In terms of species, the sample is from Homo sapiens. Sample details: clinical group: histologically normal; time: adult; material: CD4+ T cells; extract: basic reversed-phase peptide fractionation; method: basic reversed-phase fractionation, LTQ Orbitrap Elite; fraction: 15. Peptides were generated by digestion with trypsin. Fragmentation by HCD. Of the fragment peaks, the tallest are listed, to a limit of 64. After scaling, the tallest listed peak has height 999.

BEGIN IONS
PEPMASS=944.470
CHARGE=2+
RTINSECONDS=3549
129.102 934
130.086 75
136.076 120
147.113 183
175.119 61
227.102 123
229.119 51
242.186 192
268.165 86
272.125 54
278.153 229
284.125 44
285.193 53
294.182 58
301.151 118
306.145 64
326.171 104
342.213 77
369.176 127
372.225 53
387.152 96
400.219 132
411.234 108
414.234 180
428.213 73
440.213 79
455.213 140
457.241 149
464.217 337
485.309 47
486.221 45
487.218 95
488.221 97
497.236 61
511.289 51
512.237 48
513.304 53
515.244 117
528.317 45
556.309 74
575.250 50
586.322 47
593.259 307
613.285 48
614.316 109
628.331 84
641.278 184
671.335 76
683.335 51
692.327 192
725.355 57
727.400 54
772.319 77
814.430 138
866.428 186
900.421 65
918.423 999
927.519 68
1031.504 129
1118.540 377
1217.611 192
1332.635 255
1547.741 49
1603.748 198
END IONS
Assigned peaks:
ion	m/z
y1	147.113
y2	278.153
y4	464.217
y5	593.259
y6	692.327
y8	918.423
y9	1031.504
y10	1118.540
y11	1217.611
y12	1332.635
y15	1603.748
y16++	866.428
b2	285.193
b3	342.213
b4	457.241
b5	556.309
b6	671.335
y1-NH3	130.086
y5-H2O	575.250
y8-H2O	900.421
b2-NH3	268.165
b4-NH3	440.213
a1	129.102
a5	528.317
internal-PE	227.102
internal-EV	229.119
internal-GDV	272.125
internal-KGD	301.151
internal-PEV	326.171
internal-GDVD	387.152
internal-KGDV	400.219
internal-PEVE	455.213
internal-PEVEG	512.237
internal-PEVEGE	641.278
Interpretation: (carb)-LKGDVDVSLPEVEGEMK
Assignment confidence: confident, 99%
PTMs: carbamylation on the N-terminus; Molecular formula: C80H134N20O30S; Calculated mass: 1886.9295 Da; Matched intensity: 72%; Backbone bonds with an ion: 14 of 16; Organism: Homo sapiens; Order not shown by the fragments: P10-E11, G14-E15